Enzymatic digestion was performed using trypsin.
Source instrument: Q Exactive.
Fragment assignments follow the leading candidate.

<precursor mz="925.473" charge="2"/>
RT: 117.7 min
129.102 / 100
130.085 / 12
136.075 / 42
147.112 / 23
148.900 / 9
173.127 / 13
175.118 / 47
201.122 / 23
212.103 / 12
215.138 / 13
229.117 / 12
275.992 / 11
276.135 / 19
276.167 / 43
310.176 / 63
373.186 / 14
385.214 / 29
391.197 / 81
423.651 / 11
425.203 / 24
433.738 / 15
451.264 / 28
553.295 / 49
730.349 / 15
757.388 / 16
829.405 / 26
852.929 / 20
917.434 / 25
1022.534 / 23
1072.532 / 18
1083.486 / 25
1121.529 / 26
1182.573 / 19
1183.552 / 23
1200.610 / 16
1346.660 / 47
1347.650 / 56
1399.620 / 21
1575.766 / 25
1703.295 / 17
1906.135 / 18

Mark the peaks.
129.102 = y1-H2O | 130.085 = y1-NH3 | 136.075 = Y immonium | 147.112 = y1 | 276.167 = b2 | 310.176 = y2 | 373.186 = b3-H2O | 391.197 = b3 | 425.203 = y3 | 553.295 = y4 | 829.405 = y6 | 1182.573 = y9-NH3 | 1346.660 = y10

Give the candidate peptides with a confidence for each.
FKDIFQEIFEKDYK
How sure: 99%

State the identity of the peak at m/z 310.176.
m/z 310.176 represents y2, namely the last 2 residues (YK), charge 1+.

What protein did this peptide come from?
Isocitrate dehydrogenase [NADP] (MEDL_67662, A0A8S3VHW6), residues 260 to 273.

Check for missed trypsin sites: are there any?
The peptide has 2, after K2 and K11.

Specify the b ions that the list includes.
b2 and b3.